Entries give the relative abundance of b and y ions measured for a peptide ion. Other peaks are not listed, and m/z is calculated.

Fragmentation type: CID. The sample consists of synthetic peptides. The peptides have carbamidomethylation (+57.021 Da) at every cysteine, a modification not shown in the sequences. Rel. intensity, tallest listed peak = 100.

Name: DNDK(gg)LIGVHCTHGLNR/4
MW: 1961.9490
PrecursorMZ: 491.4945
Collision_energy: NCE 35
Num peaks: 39
199.447 2 y5(3+)
230.077 4 b2
289.162 1 y2
294.125 1 b4(2+)
298.667 2 y5(2+)
332.159 13 y8(3+)
345.104 3 b3
349.191 1 y6(2+)
350.667 2 b5(2+)
365.182 4 y9(3+)
384.189 36 y10(3+)
402.246 2 y3
407.209 2 b6(2+)
421.884 33 y11(3+)
429.206 8 y7(2+)
456.551 1 b11(3+)
459.267 35 y4
485.254 1 b8(2+)
497.735 11 y8(2+)
502.237 3 b12(3+)
521.244 6 b13(3+)
540.291 21 y13(3+)
547.270 9 y9(2+)
553.783 2 b9(2+)
558.939 3 b14(3+)
575.780 100 y10(2+)
578.634 54 y14(3+)
587.242 3 b4
596.326 5 y5
596.953 2 b15(3+)
616.648 1 y15(3+)
632.322 27 y11(2+)
684.322 2 b11(2+)
688.864 10 y12(2+)
697.374 4 y6
700.326 13 b5
813.410 3 b6
857.405 3 y7
870.432 1 b7

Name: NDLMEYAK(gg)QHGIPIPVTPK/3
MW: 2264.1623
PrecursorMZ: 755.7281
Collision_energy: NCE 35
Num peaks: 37
230.077 4 b2
244.166 4 y2
343.161 39 b3
345.213 5 y3
376.239 2 y7(2+)
444.282 1 y4
461.292 2 y9(2+)
474.202 8 b4
529.821 6 y10(2+)
540.245 2 b8(2+)
541.334 37 y5
593.851 4 y11(2+)
603.244 10 b5
604.274 4 b9(2+)
654.419 5 y6
672.804 3 b10(2+)
701.314 4 b11(2+)
714.920 22 y12(2+)
766.308 4 b6
806.383 2 b13(2+)
831.970 33 y14(2+)
837.345 6 b7
862.925 4 b14(2+)
864.555 5 y8
896.491 44 y15(2+)
911.451 3 b15(2+)
921.577 10 y9
960.985 4 b16(2+)
962.011 100 y16(2+)
1011.509 3 b17(2+)
1018.554 20 y17(2+)
1058.636 4 y10
1060.036 3 b18(2+)
1076.067 1 y18(2+)
1079.483 3 b8
1186.694 1 y11
1207.541 2 b9

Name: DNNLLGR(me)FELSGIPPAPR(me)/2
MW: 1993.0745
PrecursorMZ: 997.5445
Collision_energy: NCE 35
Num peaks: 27
344.120 1 b3
457.204 2 b4
551.330 25 y5
627.310 1 b6
664.414 3 y6
712.904 2 y13(2+)
721.436 4 y7
722.383 1 b13(2+)
769.446 3 y14(2+)
797.426 3 b7
808.468 4 y8
825.988 7 y15(2+)
854.954 1 b16(2+)
883.010 2 y16(2+)
903.481 2 b17(2+)
921.552 18 y9
940.031 100 y17(2+)
944.495 2 b8
1050.594 6 y10
1073.537 11 b9
1186.621 1 b10
1197.663 14 y11
1273.654 1 b11
1330.675 4 b12
1443.759 37 b13
1708.902 6 b16
1805.954 2 b17

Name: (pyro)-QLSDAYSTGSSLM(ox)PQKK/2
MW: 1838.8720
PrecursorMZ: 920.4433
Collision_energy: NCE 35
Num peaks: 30
275.208 4 y2
312.155 5 b3
403.266 1 y3
427.182 60 b4
496.266 2 y9(2+)
498.219 85 b5
500.319 74 y4
546.790 2 y10(2+)
590.306 11 y11(2+)
647.354 18 y5
661.283 37 b6
671.837 19 y12(2+)
707.356 100 y13(2+)
748.315 10 b7
760.439 9 y6
764.869 3 y14(2+)
808.385 14 y15(2+)
847.471 21 y7
849.362 4 b8
864.927 2 y16(2+)
906.384 3 b9
934.503 12 y8
991.524 48 y9
993.416 16 b10
1080.448 2 b11
1092.572 35 y10
1179.604 63 y11
1193.532 1 b12
1340.568 2 b13
1342.667 14 y12

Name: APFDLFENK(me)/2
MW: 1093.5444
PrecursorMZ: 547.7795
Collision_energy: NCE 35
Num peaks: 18
161.128 2 y1
169.097 6 b2
275.171 20 y2
276.145 5 y4(2+)
316.166 5 b3
390.200 3 y6(2+)
404.214 25 y3
431.193 46 b4
463.735 25 y7(2+)
512.261 100 y8(2+)
551.282 2 y4
664.366 36 y5
691.345 16 b6
779.393 35 y6
820.388 18 b7
926.462 51 y7
934.430 4 b8
1023.515 5 y8

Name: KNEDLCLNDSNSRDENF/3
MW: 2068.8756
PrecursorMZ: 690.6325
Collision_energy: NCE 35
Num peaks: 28
280.129 6 y2
380.668 1 b6(2+)
437.210 3 b7(2+)
494.232 1 b8(2+)
524.199 3 y4
542.221 3 y9(2+)
551.745 9 b9(2+)
595.261 9 b10(2+)
599.242 5 y10(2+)
600.299 6 b5
652.283 6 b11(2+)
655.784 4 y11(2+)
680.300 4 y5
735.799 4 y12(2+)
760.329 5 b6
767.332 4 y6
773.849 13 b13(2+)
792.341 1 y13(2+)
831.363 6 b14(2+)
873.413 3 b7
881.375 5 y7
895.884 41 b15(2+)
952.906 100 b16(2+)
968.407 4 y8
971.398 1 y16(2+)
987.456 3 b8
1083.434 3 y9
1197.477 2 y10

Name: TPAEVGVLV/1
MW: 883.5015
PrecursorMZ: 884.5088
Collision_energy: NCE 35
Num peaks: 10
270.145 2 b3
399.187 8 b4
486.329 6 y5
498.256 22 b5
555.277 13 b6
615.371 3 y6
654.346 98 b7
686.408 3 y7
767.430 100 b8
783.461 1 y8